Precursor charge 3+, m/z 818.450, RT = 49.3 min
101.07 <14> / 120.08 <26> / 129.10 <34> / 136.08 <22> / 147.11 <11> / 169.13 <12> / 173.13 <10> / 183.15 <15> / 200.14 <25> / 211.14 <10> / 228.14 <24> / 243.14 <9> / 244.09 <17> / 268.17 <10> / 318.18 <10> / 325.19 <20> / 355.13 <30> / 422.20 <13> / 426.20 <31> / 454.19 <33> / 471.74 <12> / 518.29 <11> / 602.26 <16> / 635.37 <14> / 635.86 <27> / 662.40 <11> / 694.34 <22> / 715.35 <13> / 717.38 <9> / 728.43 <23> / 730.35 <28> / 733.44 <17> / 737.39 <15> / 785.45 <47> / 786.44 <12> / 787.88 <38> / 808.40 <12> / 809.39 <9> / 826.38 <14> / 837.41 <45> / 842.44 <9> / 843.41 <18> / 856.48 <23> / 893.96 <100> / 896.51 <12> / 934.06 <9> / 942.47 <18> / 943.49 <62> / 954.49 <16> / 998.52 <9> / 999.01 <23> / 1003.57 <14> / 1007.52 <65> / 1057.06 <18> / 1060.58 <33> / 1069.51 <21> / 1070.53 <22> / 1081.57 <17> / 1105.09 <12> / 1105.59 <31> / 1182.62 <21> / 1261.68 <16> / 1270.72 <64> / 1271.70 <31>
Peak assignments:
ion	m/z
y1	147.11
y3	318.18
y5	518.29
y7	728.43
y8	785.45
y9	856.48
y10	1003.57
y11	1060.58
y13	1270.72
y13++	635.86
b2	228.14
b5	602.26
b6	715.35
b8	843.41
b9	942.47
b10	1070.53
y1-H2O	129.10
y22-NH3++	1105.09
b4-NH3	454.19
b8-NH3	826.38
a2	200.14
PLG internal	268.17
imm. Q	101.07
imm. F	120.08
y22-NH3++ iso1	1105.59
Suggested sequence: NIENMIGAVQIPLGFAGPISINGK
ID confidence: 99%
Other contenders: none
Chemical formula: C110H181N29O32S; Theoretical neutral mass: 2452.3148 Da; Taxon: Methanococcus maripaludis; Observed mass: 2452.328 Da
Further peaks fit a co-eluting peptide: QHLLGLAYQGLNADNLVIDFIK [z=3] - y5 635.37, b6 662.40, b7 733.44, b10 1081.57, y11 1261.68

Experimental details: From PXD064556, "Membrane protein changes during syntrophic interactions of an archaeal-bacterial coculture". Organisms in this study: Nitratidesulfovibrio vulgaris str. Hildenborough and Methanococcus maripaludis S2. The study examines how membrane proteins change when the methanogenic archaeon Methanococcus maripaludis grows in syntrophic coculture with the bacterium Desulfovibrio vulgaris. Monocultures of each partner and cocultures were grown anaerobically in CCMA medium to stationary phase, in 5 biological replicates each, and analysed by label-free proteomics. Conditions of this sample: treatment: monoculture; material: whole cells; medium: CCMA medium, anaerobic, 37 °C; time: stationary phase. Proteolysis was carried out with trypsin. Which instrument and fragmentation? Orbitrap Exploris 480 and HCD.